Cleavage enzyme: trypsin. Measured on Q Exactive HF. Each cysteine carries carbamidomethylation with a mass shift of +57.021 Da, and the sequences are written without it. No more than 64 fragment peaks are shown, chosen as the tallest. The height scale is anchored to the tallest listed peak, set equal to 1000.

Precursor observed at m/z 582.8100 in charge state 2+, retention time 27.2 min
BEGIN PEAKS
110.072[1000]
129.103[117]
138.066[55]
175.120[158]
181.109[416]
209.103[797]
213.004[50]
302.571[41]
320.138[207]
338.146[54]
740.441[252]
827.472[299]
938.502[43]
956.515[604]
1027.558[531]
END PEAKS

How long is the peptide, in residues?
The peptide is 11 residues long.

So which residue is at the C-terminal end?
It is arginine (R).

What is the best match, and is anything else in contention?
* HAESPNLAAVR 99%

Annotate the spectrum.
110.072 imm(H) | 175.120 y1+ | 181.109 a2+ | 209.103 b2+ | 320.138 b3-H2O+ | 338.146 b3+ | 740.441 y7+ | 827.472 y8+ | 938.502 y9-H2O+ | 956.515 y9+ | 1027.558 y10+

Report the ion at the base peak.
The signal at m/z 110.072 is annotated imm(H): the immonium ion of histidine.

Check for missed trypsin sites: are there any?
It has none.

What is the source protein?
Magnesium and cobalt transport protein CorA (NMQ05_00795, A0ACD4B5Y4, Microbacterium maritypicum), residues 115 to 125.